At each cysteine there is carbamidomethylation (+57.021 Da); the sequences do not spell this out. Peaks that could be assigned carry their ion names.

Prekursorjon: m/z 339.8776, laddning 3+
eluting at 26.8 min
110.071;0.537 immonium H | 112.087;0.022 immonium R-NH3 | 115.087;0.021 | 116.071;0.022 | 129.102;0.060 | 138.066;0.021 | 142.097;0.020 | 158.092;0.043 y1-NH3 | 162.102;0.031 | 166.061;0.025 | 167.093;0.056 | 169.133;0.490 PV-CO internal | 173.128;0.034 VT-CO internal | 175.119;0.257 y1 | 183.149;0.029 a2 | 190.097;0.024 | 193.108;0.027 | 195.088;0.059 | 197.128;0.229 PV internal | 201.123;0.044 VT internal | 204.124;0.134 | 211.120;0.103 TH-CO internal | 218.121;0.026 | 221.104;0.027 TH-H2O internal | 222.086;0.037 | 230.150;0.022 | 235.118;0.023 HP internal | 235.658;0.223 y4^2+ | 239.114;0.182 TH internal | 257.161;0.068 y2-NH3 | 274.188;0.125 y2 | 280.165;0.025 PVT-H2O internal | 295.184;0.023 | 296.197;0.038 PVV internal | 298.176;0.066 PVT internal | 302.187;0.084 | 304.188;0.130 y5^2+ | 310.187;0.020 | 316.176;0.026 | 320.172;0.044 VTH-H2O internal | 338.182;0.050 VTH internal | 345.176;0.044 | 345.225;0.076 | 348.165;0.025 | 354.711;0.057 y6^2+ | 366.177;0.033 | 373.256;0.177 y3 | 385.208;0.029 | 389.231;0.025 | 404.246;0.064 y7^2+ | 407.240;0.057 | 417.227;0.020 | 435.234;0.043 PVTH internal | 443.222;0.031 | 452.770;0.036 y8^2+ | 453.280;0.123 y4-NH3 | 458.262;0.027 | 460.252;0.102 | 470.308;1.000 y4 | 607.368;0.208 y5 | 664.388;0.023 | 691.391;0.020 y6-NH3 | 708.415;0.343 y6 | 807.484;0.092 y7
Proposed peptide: LPVTHPVVR (confidence 99%)
Modified residues: none | Molecular formula: C47H80N14O11 | Calculated mass: 1016.6131 Da | Precursor mass error: -2.1 ppm | Bonds covered: 8 of 8 | Order taken from the database: none

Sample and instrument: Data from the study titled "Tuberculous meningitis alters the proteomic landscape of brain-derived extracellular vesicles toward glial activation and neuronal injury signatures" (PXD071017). The specimen is from Oryctolagus cuniculus. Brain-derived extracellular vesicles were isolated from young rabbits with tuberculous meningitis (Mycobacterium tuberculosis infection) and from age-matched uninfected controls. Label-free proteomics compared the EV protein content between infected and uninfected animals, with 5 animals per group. Digestion: trypsin. The data come from Orbitrap Exploris 240.